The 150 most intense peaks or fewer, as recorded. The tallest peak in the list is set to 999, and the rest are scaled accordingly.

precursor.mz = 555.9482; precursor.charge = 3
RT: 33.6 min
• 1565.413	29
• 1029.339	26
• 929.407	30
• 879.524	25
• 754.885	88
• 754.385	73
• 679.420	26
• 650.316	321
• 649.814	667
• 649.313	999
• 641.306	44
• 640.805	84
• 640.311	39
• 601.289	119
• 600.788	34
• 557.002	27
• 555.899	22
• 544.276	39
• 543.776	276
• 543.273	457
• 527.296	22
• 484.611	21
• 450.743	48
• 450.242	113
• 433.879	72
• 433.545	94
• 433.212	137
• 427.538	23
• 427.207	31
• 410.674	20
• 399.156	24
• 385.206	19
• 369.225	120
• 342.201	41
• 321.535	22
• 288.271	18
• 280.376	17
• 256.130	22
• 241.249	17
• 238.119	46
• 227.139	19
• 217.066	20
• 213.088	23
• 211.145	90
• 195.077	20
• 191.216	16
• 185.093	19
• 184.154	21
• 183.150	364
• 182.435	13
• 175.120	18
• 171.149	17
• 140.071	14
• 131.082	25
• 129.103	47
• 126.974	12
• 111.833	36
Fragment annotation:
b13++: 649.313
b13++ isotope: 649.814
y10++: 543.273
PL-CO internal: 183.150
b13++ 2nd isotope: 650.316
y10++ isotope: 543.776
y3+: 369.225
y8++: 450.242
PL internal: 211.145
y14++ isotope: 754.885
y12-NH3++: 640.805
y14++: 754.385
y8++ isotope: 450.743
b3-H2O+: 238.119
y12-NH3++ isotope: 641.306
y6++: 342.201
y10++ 2nd isotope: 544.276
b13-H2O++: 640.311
y11++: 600.788
a2+: 131.082
PDGE internal: 399.156
PD internal: 213.088
b3+: 256.130
PL-CO internal isotope: 184.154
SP internal: 185.093
y1+: 175.120
Candidate: ASPLPDGESEASRPPR
P(correct): 99%
Next best: none in contention
Molecular formula: C69H112N22O26
Error: +6.6 ppm
Explained intensity: 80%
Backbone bonds with an ion: 8 of 15
Protein: Brevican core protein (BCAN, Q96GW7)
Position in protein: 519-534

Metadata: The sample under study is from Homo sapiens. Dissociation method: HCD.